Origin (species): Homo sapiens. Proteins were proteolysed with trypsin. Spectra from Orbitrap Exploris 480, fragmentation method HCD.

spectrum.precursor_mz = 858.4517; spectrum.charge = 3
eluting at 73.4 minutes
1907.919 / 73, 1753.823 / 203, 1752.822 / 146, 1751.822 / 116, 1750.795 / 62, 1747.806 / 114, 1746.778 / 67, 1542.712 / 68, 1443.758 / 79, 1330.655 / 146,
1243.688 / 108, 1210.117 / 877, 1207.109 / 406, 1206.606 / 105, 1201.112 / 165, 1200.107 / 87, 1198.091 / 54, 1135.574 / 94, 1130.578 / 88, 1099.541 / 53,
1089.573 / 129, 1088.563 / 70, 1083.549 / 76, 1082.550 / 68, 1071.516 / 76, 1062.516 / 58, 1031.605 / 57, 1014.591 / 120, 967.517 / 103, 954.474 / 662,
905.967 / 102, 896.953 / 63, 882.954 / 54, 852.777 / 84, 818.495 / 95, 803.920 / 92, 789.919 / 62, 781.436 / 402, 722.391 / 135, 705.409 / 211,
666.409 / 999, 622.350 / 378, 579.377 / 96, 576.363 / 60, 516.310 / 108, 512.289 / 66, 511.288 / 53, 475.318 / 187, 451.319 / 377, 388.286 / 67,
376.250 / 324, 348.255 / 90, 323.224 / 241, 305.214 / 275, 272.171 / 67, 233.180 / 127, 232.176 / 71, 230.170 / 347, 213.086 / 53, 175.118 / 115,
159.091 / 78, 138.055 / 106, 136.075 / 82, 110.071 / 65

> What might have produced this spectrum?
#1 (tmtpro)-AVTELGRPDAEYWN(deam)SQK(tmtpro) (prob. 0.99)

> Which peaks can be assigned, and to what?
136.075 imm. Y, 159.091 imm. W, 213.086 int(PD), 305.214 intact tag, 348.255 a1, 376.250 b1, 451.319 y1, 475.318 b2, 516.310 b7++, 576.363 b3, 579.377 y2, 622.350 b9++, 666.409 y3, 705.409 b4, 722.391 b11++, 781.436 y4, 803.920 b12++, 818.495 b5, 852.777 prec-NH3+++, 896.953 b13++, 954.474 b14++, 967.517 y5, 1014.591 b7-NH3, 1031.605 b7, 1130.578 y6, 1243.688 b9, 1330.655 y8